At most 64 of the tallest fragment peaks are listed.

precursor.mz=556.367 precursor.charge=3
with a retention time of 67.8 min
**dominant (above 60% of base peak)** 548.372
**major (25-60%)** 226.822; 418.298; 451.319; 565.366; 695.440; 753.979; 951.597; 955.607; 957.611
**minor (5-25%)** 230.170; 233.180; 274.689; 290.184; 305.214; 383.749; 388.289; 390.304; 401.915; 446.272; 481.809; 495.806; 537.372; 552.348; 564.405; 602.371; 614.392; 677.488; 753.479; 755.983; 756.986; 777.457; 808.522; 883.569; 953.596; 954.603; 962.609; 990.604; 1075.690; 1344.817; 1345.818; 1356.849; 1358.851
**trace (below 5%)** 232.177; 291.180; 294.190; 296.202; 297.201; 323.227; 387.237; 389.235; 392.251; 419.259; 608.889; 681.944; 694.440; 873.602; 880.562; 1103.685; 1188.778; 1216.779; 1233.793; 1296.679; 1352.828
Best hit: [TMTpro]-RIGYPVIIK[TMTpro] (fairly high)
Modified residues: a TMTpro tag on the N-terminus and a TMTpro tag on K9
Calculated mass: 1666.0791 Da
Intensity explained: 20%
Bonds covered: 5 of 8
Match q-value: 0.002
Neutral mass: 1666.079 Da
Stretches of unproven order: R1-Y4
Peaks accounted for: 305.214 (whole tag), 389.235 (b_4-17^2), 446.272 (b_5^2), 451.319 (y_1), 495.806 (b_6^2), 552.348 (b_7^2), 564.405 (y_2), 608.889 (b_8^2), 614.392 (b_3-17), 677.488 (y_3), 777.457 (b_4-17), 873.602 (y_5), 962.609 (a_6), 990.604 (b_6), 1075.690 (a_7), 1103.685 (b_7), 1188.778 (a_8), 1216.779 (b_8)

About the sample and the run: Cleaved with trypsin. Data were collected on Orbitrap Fusion Lumos.